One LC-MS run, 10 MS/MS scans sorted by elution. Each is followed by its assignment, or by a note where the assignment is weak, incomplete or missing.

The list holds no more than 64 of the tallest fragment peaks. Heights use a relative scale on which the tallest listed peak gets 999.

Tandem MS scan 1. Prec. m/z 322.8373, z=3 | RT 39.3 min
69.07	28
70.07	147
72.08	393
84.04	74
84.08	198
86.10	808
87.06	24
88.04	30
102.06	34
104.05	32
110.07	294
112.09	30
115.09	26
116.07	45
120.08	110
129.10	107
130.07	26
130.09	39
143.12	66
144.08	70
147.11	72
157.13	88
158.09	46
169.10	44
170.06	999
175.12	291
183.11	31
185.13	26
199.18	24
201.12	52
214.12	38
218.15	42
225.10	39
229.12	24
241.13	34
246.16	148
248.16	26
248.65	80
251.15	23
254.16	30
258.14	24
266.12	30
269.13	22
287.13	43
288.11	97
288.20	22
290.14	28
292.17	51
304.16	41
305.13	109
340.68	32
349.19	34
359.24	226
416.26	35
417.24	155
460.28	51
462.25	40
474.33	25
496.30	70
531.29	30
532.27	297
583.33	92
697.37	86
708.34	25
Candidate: no confident match

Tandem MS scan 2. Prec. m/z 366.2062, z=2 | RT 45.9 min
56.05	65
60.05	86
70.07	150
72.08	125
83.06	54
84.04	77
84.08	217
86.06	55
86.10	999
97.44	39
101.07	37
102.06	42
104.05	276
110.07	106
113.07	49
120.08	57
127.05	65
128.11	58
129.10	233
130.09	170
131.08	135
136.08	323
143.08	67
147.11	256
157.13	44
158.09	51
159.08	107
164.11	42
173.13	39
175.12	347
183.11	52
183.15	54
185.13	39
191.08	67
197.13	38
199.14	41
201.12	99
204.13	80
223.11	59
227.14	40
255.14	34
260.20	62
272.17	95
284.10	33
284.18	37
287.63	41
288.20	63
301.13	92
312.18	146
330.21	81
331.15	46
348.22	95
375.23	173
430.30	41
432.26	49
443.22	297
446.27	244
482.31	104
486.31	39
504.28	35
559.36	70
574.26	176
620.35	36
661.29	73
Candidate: GDLASIR
Confidence: probable, 85%
Also possible: none found
Peak identities: [(86.10, "Imm-L/I"), (175.12, "y1"), (446.27, "y4"), (375.23, "y3"), (60.05, "Imm-S"), (559.36, "y5"), (288.20, "y2"), (158.09, "y1-NH3")]

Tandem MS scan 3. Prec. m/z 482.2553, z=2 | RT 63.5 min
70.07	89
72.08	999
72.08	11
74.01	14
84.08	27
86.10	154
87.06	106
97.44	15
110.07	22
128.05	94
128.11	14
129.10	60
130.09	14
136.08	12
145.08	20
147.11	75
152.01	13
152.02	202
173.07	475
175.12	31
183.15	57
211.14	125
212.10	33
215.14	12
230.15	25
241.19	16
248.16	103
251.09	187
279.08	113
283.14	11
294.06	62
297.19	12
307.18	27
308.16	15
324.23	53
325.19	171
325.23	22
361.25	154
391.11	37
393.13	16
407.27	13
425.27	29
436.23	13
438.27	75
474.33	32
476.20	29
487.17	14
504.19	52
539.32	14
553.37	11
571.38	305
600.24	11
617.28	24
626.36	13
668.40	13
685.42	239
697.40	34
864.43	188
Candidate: no reliable match

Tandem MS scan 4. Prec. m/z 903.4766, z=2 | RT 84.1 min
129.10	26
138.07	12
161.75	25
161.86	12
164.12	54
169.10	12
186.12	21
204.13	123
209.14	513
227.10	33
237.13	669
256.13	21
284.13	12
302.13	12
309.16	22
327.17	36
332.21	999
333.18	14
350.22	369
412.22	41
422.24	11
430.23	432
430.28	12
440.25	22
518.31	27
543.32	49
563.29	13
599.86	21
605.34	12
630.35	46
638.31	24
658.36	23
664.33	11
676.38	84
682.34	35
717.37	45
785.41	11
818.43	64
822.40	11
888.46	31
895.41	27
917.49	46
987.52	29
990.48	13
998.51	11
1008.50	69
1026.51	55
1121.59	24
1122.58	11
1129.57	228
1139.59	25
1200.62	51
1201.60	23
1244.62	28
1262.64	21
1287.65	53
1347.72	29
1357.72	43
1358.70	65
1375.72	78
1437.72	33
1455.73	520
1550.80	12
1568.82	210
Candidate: unassigned

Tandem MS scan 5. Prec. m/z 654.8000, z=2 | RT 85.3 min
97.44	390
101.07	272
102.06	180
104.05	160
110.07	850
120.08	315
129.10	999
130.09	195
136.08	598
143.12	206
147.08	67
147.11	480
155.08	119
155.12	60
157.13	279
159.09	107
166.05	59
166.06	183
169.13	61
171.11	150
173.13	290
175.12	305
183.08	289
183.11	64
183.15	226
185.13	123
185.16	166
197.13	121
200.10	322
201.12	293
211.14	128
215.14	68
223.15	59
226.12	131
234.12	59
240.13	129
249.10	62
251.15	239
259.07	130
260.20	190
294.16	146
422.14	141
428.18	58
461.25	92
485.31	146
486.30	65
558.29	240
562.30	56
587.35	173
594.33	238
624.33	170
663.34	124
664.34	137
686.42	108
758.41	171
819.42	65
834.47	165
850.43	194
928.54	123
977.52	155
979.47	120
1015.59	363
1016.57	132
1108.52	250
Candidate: none found

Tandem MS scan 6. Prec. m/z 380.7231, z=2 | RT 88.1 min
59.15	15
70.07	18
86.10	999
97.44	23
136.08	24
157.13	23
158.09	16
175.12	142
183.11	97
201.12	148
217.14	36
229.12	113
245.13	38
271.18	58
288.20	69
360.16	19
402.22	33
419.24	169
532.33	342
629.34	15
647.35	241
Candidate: unidentified

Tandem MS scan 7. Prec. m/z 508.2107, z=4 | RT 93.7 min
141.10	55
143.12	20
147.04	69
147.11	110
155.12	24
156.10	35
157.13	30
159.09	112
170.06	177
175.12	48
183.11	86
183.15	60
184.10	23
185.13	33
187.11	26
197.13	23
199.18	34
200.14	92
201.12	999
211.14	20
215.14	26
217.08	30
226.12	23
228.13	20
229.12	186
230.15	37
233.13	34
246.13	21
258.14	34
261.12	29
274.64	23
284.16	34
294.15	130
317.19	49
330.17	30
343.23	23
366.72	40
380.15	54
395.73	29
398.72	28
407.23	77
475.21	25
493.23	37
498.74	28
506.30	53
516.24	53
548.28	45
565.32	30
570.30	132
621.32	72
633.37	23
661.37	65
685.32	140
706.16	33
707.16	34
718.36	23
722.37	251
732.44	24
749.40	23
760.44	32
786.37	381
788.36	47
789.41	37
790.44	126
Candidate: not identified

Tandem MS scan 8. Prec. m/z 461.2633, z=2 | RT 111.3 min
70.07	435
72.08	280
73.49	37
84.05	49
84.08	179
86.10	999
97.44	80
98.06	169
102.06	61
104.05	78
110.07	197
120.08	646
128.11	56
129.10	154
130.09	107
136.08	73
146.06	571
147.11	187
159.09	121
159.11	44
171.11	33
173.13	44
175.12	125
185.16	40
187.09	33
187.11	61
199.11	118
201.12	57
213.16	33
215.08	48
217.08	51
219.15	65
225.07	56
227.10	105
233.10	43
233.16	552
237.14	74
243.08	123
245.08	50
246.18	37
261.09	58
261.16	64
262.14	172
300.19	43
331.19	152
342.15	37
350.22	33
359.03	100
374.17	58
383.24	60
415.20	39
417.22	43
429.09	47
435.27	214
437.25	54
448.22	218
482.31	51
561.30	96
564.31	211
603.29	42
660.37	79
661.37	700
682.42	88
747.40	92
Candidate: unassigned

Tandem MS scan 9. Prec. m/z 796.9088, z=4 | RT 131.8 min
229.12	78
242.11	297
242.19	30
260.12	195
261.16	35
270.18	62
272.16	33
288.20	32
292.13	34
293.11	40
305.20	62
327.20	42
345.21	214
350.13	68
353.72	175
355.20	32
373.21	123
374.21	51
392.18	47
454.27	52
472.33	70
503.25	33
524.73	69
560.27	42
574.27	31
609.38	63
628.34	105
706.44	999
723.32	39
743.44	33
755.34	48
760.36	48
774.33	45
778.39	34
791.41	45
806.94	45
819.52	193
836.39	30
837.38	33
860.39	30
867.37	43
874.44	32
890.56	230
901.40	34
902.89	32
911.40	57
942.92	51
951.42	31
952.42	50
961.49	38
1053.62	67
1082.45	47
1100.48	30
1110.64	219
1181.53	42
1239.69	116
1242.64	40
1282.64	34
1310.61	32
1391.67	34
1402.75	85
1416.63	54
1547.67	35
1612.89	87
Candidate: no reliable match

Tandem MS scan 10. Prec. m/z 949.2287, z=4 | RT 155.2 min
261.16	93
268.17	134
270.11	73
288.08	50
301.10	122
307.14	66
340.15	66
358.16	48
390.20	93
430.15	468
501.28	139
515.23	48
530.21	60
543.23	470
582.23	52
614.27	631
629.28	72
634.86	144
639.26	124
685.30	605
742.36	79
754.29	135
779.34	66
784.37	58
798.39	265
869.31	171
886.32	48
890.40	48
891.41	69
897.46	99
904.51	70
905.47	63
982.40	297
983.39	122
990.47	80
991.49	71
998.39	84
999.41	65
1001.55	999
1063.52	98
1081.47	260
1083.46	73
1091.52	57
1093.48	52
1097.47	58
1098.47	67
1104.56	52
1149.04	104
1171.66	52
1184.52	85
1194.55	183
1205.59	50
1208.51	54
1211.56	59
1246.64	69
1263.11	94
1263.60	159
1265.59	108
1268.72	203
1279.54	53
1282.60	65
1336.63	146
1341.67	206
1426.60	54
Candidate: not identified

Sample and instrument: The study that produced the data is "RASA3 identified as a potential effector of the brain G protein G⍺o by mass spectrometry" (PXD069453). Organism(s): Mus musculus. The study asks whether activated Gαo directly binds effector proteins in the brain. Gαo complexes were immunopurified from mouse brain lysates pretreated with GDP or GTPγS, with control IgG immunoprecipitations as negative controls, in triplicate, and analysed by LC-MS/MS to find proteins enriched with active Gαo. Proteolysis: trypsin. The fragmentation method was HCD, and the measurements were made on Q Exactive Plus.